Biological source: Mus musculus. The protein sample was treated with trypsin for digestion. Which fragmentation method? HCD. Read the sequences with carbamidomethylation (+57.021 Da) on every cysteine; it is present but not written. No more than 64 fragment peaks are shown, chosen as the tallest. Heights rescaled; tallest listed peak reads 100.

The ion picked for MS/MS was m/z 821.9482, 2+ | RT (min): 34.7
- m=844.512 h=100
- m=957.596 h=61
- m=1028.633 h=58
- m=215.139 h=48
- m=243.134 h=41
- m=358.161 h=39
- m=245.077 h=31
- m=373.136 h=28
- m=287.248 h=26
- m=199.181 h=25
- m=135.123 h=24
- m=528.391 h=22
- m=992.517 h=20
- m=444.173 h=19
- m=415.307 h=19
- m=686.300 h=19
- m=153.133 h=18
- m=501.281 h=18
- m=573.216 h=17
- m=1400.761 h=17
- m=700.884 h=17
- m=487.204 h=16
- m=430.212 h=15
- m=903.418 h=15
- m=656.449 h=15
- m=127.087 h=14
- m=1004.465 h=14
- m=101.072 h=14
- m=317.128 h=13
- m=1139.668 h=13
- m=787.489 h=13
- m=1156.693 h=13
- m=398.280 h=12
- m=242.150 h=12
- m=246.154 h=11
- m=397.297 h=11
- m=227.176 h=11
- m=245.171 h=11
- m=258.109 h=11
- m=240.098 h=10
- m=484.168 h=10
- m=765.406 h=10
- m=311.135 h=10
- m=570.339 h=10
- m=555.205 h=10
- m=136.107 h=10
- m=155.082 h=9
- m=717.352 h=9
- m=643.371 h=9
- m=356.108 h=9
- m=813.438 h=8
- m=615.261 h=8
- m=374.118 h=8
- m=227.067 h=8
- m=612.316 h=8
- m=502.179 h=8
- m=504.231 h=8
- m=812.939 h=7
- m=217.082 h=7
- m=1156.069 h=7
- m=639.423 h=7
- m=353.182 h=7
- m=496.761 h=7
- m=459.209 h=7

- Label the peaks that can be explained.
  y7 (844.51) | y8 (957.60) | y9 (1028.63) | a2 (215.14) | b2 (243.13) | b3 (358.16) | internal-ED (245.08) | internal-DEQ (373.14) | y2 (287.25) | y1-H2O (135.12) | y4 (528.39) | internal-DEQA (444.17) | y3 (415.31) | b6 (686.30) | y1 (153.13) | y12 (1400.76) | y12^2 (700.88) | b4 (487.20) | internal-LGMQ (430.21) | y5 (656.45) | immonium Q (101.07) | internal-GMQ (317.13) | y10-NH3 (1139.67) | y6 (787.49) | y10 (1156.69) | y3-NH3 (398.28) | internal-QL (242.15) | y3-H2O (397.30) | internal-EQ (258.11) | internal-EQ-H2O (240.10) | y13^2 (765.41) | y10-NH3^2 (570.34) | y1-NH3 (136.11) | y11^2 (643.37) | internal-EDE-H2O (356.11) | precursor-NH3^2 (813.44) | b5 (615.26) | internal-EDE (374.12) | internal-ED-H2O (227.07) | internal-EDEQ (502.18) | precursor-H2O^2 (812.94) | internal-ED-CO (217.08) | y5-NH3 (639.42) | a4 (459.21)

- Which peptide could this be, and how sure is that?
  IEDEQALGMQLQK[Label:13C(6)]K[Label:13C(6)] [high, 99%]

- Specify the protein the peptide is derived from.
  Myosin-4 (Myh4, Q5SX39), residues 1098 to 1111 (not unique: other genes encoding it, 1).